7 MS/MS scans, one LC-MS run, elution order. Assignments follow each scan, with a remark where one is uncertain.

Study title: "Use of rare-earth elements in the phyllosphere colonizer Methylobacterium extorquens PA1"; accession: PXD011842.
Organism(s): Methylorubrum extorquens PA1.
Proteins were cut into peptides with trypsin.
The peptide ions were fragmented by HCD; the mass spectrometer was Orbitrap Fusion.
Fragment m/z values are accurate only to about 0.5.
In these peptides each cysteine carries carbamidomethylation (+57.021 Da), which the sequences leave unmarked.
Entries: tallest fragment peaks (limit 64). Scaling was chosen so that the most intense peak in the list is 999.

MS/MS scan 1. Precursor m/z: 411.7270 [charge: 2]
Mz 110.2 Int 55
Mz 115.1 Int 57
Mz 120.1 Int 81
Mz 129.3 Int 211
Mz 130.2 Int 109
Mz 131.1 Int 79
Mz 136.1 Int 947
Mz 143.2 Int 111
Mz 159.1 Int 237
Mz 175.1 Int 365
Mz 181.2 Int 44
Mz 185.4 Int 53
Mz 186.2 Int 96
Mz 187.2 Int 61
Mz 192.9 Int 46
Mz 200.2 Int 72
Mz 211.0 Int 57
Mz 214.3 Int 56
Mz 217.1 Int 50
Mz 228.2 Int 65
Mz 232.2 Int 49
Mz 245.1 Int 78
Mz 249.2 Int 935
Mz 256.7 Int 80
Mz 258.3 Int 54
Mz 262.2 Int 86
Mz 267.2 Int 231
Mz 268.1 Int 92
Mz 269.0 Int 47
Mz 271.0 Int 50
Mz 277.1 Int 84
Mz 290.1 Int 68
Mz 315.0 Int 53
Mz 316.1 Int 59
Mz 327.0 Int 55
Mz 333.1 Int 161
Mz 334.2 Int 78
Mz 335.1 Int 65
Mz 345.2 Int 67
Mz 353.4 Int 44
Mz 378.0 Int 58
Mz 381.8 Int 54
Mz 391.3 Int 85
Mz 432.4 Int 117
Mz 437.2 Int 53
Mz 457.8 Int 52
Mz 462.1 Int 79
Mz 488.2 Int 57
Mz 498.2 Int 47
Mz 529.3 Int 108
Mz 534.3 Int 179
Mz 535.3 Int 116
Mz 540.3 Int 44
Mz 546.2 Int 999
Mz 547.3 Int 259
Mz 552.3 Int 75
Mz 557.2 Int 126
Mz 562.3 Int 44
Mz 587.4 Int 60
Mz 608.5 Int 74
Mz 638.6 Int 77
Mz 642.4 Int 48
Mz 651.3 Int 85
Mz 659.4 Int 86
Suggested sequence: YINVASR [95%]
Theoretical neutral mass: 821.4396 Da
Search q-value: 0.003
Peak identities: y5 546.2, a2 249.2, y1 175.1, y5 iso1 547.3, y3 333.1, y2 262.2, y6 659.4, b3 391.3, b2 277.1, y2-NH3 245.1

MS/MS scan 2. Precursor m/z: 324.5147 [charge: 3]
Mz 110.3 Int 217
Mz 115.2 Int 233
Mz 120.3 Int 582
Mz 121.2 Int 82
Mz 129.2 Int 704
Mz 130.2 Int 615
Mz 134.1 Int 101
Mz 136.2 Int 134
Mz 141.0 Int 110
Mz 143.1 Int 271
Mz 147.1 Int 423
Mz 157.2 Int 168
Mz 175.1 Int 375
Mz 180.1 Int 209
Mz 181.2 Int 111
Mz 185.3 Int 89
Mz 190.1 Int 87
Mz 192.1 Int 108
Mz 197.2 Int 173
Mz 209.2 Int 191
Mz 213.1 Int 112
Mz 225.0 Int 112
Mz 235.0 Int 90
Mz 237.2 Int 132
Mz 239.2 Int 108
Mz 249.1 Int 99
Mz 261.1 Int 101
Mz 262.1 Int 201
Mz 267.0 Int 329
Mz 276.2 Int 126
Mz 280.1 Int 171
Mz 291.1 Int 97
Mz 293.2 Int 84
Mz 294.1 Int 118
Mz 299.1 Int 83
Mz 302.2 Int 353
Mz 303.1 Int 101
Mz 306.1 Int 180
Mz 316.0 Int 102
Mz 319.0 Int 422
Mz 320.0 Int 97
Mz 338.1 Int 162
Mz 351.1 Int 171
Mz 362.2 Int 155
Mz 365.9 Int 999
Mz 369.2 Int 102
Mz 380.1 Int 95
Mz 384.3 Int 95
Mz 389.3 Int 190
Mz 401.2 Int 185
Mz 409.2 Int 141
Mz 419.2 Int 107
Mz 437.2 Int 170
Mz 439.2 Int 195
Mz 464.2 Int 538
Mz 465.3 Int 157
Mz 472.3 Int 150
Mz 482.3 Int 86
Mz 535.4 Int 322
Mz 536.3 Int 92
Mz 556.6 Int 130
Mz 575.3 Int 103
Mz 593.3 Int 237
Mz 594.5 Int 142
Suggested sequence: VAAHELGFK [99%]
Theoretical neutral mass: 970.5236 Da
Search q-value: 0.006
Peak identities: y6(2+) 365.9, y1-H2O 129.2, F immonium 120.3, y4 464.2, y1 147.1, b6-H2O(2+) 302.2, y5 593.3, y7(2+) 401.2, y3 351.1, y4 iso1 465.3, y2 294.1, b4(2+) 190.1

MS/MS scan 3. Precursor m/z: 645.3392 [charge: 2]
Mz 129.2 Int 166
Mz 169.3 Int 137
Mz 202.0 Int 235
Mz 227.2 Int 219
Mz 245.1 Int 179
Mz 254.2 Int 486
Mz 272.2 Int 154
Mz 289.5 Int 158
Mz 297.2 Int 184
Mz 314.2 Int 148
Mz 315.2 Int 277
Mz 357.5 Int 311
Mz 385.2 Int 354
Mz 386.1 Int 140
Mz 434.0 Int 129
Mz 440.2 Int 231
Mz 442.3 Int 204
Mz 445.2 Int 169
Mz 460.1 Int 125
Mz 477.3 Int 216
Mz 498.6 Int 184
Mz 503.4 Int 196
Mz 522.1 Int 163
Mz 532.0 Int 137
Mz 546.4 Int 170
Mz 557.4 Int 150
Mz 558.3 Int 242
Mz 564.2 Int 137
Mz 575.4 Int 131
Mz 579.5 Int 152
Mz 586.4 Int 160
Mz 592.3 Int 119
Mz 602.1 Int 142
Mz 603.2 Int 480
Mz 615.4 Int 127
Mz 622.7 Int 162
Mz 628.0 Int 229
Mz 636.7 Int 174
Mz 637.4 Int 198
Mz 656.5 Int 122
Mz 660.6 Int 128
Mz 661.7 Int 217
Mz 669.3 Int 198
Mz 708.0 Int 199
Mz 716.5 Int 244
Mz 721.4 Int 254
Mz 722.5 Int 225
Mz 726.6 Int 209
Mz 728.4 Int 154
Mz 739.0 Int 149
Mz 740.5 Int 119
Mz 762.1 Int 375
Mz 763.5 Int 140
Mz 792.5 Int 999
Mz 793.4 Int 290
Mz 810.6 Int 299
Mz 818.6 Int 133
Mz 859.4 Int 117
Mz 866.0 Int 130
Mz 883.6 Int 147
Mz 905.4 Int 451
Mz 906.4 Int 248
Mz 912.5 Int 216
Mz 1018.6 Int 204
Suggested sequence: ASLIIAEDSGGTR [95%]
Theoretical neutral mass: 1288.6623 Da
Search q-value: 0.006
Peak identities: y8 792.5, b3-H2O 254.2, y9 905.4, b4 385.2, y8 iso1 793.4, y7 721.4, y9 iso1 906.4, y5 477.3, y10 1018.6, b3 272.2, y6 592.3

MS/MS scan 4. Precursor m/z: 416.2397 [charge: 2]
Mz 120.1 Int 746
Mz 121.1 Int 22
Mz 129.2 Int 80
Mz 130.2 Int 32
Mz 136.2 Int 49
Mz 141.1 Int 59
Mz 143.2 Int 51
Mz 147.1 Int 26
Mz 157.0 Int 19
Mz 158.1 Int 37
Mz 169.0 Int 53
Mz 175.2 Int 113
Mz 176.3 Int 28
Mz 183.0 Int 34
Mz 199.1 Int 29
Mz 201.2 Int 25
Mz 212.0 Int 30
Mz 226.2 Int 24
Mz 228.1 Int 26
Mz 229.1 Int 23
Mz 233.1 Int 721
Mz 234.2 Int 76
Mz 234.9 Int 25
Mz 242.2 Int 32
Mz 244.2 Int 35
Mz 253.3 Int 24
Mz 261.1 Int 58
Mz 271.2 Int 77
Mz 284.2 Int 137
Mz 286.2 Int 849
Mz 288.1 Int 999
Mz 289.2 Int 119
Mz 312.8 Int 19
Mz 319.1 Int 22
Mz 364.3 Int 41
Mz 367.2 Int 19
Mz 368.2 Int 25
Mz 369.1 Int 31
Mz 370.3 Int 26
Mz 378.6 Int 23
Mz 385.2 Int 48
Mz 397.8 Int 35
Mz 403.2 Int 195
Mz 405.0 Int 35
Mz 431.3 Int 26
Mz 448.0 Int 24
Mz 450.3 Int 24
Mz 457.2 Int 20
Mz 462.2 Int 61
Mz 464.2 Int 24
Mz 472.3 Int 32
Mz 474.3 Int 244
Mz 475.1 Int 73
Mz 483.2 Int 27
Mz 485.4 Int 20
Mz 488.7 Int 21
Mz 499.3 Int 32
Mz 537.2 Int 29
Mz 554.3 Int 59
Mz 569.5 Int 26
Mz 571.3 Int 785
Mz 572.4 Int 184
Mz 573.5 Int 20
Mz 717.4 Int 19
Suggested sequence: FLPADLR [85%]
Theoretical neutral mass: 830.4650 Da
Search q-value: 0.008
Peak identities: y2 288.1, y5(2+) 286.2, y5 571.3, a2 233.1, y4 474.3, y3 403.2, y5 iso1 572.4, y1 175.2, y2-NH3 271.2, y4 iso1 475.1, y5-NH3 554.3, b2 261.1, y3-H2O 385.2, y1-NH3 158.1

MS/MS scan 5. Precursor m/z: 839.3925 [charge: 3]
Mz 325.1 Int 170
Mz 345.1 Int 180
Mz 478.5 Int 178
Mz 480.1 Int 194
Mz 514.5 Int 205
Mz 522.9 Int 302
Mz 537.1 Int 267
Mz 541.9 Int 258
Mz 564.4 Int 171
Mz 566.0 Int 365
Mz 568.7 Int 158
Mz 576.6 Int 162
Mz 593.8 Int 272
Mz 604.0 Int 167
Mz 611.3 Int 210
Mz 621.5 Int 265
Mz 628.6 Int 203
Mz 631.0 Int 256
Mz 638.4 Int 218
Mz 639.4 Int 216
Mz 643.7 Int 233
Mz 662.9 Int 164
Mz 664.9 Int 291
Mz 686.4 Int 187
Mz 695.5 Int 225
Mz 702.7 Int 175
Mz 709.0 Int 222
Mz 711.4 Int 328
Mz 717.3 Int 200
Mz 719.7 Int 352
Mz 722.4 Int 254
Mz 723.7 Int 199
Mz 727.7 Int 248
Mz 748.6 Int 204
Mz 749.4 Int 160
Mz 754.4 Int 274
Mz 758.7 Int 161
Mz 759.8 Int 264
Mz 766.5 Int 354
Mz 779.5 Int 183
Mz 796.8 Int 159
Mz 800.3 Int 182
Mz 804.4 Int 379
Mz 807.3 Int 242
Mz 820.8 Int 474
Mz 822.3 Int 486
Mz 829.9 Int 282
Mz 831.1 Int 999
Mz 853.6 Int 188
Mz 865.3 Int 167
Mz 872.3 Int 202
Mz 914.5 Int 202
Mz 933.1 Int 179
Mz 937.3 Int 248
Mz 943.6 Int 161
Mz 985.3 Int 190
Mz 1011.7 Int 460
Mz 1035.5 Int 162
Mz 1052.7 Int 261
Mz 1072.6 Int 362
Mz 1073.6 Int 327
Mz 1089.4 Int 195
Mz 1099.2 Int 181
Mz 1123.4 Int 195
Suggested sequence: not identified

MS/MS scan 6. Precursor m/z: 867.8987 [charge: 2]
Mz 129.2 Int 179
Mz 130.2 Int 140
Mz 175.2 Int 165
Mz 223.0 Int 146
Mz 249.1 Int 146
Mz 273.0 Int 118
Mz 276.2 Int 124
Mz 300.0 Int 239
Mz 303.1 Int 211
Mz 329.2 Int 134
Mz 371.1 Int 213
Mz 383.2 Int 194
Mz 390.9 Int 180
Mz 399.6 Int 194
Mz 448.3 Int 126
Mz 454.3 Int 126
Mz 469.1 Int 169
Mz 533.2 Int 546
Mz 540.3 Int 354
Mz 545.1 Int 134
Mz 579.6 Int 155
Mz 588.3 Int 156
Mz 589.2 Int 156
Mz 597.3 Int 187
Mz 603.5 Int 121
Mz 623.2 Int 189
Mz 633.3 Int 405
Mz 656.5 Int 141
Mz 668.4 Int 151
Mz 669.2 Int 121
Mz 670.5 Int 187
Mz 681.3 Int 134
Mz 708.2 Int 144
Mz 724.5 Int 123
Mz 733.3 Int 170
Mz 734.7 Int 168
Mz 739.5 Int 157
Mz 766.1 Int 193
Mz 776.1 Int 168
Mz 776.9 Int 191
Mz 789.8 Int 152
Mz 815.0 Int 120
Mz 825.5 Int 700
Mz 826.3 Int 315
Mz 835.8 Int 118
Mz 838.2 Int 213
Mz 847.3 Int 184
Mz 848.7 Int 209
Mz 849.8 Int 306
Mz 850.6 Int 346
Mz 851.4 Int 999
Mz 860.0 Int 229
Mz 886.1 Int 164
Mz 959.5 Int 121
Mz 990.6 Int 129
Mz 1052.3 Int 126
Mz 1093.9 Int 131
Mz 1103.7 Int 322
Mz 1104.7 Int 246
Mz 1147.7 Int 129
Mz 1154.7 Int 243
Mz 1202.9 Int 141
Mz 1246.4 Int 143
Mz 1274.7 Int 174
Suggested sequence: DDCAAVLQQTLDEEK [45%]
Peak identities: b5 533.2, y5 633.3, y9 1103.7, y9 iso1 1104.7, b3 390.9, y1-H2O 129.2, y8 990.6, y2 276.2

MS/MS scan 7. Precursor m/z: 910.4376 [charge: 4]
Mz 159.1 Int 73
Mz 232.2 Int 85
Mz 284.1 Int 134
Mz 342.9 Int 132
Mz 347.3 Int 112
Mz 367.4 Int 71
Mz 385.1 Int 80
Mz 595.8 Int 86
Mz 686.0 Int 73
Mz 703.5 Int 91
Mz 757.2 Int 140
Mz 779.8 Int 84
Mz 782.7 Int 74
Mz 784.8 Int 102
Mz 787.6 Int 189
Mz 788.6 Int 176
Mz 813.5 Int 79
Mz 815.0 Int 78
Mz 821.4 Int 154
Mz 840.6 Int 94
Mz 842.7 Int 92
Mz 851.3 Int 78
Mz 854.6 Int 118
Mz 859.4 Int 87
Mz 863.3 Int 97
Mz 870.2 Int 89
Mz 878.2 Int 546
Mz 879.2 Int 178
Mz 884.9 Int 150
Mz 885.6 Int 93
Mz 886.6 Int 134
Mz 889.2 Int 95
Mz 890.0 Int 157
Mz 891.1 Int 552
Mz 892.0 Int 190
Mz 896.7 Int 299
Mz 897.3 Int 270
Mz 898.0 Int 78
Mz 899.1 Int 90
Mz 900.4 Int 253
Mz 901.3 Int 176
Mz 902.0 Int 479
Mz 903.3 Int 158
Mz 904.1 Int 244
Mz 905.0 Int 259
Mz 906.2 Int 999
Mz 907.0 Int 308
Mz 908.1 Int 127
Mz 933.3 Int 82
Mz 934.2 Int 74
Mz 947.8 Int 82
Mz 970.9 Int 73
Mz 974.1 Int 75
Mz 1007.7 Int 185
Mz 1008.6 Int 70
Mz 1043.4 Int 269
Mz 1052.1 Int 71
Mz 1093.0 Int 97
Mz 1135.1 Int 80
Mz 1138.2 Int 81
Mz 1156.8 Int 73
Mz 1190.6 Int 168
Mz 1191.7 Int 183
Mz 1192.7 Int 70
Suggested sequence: no peptide assigned